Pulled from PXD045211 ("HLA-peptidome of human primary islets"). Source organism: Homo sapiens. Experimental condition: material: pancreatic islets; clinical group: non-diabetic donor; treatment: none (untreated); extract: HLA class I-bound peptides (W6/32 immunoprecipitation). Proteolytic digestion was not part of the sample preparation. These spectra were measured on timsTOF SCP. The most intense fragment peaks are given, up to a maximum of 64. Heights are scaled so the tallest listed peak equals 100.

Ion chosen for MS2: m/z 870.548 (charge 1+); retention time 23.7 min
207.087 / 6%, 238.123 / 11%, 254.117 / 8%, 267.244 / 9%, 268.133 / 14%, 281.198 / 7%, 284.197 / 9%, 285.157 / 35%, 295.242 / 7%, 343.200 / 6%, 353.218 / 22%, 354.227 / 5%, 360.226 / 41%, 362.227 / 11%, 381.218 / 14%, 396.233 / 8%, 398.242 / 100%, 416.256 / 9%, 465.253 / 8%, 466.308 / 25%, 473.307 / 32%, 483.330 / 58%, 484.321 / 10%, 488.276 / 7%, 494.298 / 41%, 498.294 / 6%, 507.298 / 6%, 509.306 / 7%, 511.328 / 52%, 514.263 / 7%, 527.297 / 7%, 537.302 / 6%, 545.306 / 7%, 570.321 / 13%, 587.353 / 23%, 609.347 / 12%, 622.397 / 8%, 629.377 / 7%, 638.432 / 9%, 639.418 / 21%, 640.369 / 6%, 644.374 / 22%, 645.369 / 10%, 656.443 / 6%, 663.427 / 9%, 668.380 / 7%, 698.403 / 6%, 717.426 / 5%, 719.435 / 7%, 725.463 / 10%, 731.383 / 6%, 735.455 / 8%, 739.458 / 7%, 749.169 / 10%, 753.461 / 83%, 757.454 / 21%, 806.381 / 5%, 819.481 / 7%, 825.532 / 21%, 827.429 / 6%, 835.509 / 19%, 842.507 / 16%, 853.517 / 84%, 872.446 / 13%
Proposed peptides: {"LLGNIKNV": 0.99}
Intensity explained: 63%
Cleavages seen: 7 of 7
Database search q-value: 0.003
Source protein: Peptidyl-prolyl cis-trans isomerase FKBP3 (FKBP3, Q00688)
Protein positions: 43-50
Organism: Homo sapiens
Measured neutral mass: 869.541 Da
What each peak is: y3 +KNV (360.226); y4 +I (473.307); y5 +N (587.353); y6 +G (644.374); y7 +L (757.454); b3 +LLG (284.197); b4 +N (398.242); b5 +I (511.328); b6 +K (639.418); b7 +N (753.461); y5-NH3 (570.321); b4-NH3 (381.218); b5-NH3 (494.298); b6-NH3 (622.397); b7-H2O (735.455); a5 (483.330); a7 (725.463); precursor-NH3 (853.517); internal LGN (285.157); y6 13C (645.369)